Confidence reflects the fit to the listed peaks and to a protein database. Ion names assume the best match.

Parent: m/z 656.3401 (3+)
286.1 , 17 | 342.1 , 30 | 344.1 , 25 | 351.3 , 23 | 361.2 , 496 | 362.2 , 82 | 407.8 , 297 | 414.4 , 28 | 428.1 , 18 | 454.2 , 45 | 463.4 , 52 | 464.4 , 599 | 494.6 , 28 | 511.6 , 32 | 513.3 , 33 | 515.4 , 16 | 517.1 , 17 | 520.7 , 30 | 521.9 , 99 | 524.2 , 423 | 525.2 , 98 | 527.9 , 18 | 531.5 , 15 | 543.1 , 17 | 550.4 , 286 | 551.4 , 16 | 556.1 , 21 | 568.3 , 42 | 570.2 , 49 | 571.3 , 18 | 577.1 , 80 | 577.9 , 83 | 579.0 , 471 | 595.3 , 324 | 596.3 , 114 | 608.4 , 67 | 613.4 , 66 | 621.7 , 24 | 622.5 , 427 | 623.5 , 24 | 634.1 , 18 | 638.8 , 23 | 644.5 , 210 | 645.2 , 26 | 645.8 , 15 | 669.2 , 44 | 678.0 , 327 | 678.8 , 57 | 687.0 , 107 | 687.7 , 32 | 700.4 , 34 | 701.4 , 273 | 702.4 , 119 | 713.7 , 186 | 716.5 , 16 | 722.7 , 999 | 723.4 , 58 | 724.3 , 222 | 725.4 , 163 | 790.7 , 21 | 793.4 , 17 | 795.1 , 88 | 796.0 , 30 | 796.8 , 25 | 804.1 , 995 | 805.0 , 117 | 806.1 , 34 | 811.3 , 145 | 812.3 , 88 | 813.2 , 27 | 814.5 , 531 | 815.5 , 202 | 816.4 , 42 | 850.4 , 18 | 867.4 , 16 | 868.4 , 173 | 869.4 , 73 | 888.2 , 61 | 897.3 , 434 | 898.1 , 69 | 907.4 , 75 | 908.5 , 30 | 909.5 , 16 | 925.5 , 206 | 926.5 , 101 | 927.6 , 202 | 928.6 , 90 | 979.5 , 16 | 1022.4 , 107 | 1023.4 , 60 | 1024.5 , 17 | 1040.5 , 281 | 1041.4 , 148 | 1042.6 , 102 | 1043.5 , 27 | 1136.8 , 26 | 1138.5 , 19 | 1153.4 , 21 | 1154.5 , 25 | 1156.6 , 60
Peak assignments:
  361.2 y2 +WR
  524.2 y3 +Y
  595.3 y4 +A
  724.3 y5 +E
  811.3 y6 +S
  868.4 y7 +G
  925.5 y8 +G
  463.4 y8++
  1040.5 y9 +D
  520.7 y9++
  577.1 y10++ +L
  414.4 b2 +(+229.16)-LA
  701.4 b5 +TDA
  814.5 b6 +L
  407.8 b6++
  927.6 b7 +L
  464.4 b7++
  521.9 b8++ +D
  550.4 b9++ +G
  1156.6 b10 +G
  579.0 b10++
  622.5 b11++ +S
  687.0 b12++ +E
  722.7 b13++ +A
  804.1 b14++ +Y
  897.3 b15++ +W
  907.4 y8-H2O
  1022.4 y9-H2O
  678.0 b12-H2O++
  795.1 b14-H2O++
  362.2 y2 isotope
  525.2 y3 isotope
  596.3 y4 isotope
  702.4 b5 isotope
  812.3 y6 isotope
  815.5 b6 isotope
  869.4 y7 isotope
  908.5 y8-H2O isotope
  926.5 y8 isotope
  928.6 b7 isotope
  1023.4 y9-H2O isotope
  1041.4 y9 isotope
Best hit: (+229.16)-LATDALLDGGSEAYWR, probability 99%
Modifications: a TMT 6/10/11-plex tag on the N-terminus | Molecular formula: C85[13C]4H136N21[15N]O28 | Calculated monoisotopic mass: 1965.9999 Da | Measured neutral mass: 1965.998 Da | Order not fixed by the main ion series: L1-A2, T3-A5

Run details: Sample species: Homo sapiens. Experimental condition: fraction: 5. Proteins were digested with trypsin. Acquired on Orbitrap Fusion Lumos with CID. Fragment masses are of low resolution, good to about 0.5 m/z.